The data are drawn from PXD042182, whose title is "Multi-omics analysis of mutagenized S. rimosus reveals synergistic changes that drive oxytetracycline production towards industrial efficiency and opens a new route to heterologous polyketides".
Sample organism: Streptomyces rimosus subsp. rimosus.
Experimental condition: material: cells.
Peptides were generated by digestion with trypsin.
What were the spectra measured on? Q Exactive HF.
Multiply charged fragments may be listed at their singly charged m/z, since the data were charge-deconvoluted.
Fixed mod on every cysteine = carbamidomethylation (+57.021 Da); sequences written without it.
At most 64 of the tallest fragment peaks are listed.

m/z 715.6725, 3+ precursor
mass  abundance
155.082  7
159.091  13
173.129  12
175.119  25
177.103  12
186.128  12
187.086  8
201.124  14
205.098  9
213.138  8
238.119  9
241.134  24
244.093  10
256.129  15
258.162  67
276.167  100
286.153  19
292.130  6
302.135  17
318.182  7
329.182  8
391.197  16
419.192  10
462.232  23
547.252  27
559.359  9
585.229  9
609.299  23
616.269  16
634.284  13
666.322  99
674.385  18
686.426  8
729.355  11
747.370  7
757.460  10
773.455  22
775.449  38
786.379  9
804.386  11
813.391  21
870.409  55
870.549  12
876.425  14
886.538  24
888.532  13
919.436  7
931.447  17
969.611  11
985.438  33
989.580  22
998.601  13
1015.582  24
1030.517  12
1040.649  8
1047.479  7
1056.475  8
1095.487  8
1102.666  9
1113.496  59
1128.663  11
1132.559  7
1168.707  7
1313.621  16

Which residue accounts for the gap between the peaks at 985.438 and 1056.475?
The two peaks differ by 71.037; this matches alanine (A), residue mass 71.037.

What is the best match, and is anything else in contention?
* WVPGTYQSLGADGFGFADTR (99%)

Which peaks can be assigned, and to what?
y1 at 175.119; y2 at 276.167; y3 at 391.197; y4 at 462.232; y5 at 609.299; y6 at 666.322; y7 at 813.391; y8 at 870.409; y9 at 985.438; y10 at 1056.475; y11 at 1113.496; y13 at 1313.621; b2 at 286.153; b8 at 919.436; y11-H2O at 1095.487; a2 at 258.162; internal-PG at 155.082; internal-SL-CO at 173.129; internal-GF-CO at 177.103; internal-SL at 201.124; internal-GF at 205.098; internal-PGT-H2O at 238.119; internal-GAD at 244.093; internal-PGT at 256.129; internal-YQ at 292.130; internal-QSL at 329.182; internal-PGTY at 419.192; internal-PGTYQ at 547.252; internal-PGTYQS at 634.284; W immonium at 159.091

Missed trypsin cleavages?
The peptide contains none.

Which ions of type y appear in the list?
y1, y2, y3, y4, y5, y6, y7, y8, y9, y10, y11 and y13.

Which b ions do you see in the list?
b2 and b8.